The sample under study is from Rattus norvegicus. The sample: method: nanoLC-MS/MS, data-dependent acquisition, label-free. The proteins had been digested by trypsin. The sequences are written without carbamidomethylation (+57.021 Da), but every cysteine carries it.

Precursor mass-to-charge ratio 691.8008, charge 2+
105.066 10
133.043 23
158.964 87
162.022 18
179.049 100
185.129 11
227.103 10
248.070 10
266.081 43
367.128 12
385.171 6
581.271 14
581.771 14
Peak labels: y1 179.049 | y2 266.081 | y3 367.128 | b2 185.129 | y2-H2O 248.070 | int(PE) 227.103 | int(PEGT) 385.171 | immonium C(cam) 133.043
Best hit: LASCPEGTTVTSC 90%
Modifications: only the fixed ones | Theoretical neutral mass: 1381.5854 Da | Matched intensity: 60% | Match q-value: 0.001 | Observed mass: 1381.587 Da | Termini: one end was not made by the enzyme | Stretches of unproven order: L1-A2, S3-V10